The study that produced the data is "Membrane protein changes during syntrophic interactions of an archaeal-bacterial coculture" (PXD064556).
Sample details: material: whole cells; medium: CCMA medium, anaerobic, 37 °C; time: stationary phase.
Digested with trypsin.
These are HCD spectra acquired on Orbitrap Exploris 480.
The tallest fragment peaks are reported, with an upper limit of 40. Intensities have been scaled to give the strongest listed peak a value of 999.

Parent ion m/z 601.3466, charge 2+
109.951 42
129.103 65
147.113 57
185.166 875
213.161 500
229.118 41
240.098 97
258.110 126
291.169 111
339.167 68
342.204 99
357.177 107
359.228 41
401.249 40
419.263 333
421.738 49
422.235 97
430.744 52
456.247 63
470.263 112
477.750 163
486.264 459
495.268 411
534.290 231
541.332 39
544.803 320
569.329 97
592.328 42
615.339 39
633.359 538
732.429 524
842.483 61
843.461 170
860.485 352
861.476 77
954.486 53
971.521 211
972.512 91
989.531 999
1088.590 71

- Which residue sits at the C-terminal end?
  The residue is lysine (K).

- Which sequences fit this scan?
    LVEQVVDKGSK (confidence 99%)

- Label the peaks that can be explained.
  * 129.103 = y1-H2O
* 147.113 = y1
* 185.166 = a2
* 213.161 = b2
* 229.118 = int. VE
* 240.098 = int. EQ-H2O
* 258.110 = int. EQ
* 291.169 = y3
* 339.167 = int. VEQ-H2O
* 342.204 = b3
* 357.177 = int. VEQ
* 401.249 = y4-H2O
* 419.263 = y4
* 421.738 = y8-H2O^2+
* 422.235 = y8-NH3^2+
* 430.744 = y8^2+
* 456.247 = int. VEQV
* 470.263 = b4
* 486.264 = y9-H2O^2+
* 495.268 = y9^2+
* 534.290 = y5
* 544.803 = y10^2+
* 569.329 = b5
* 633.359 = y6
* 732.429 = y7
* 842.483 = y8-H2O
* 843.461 = y8-NH3
* 860.485 = y8
* 971.521 = y9-H2O
* 972.512 = y9-NH3
* 989.531 = y9
* 1088.590 = y10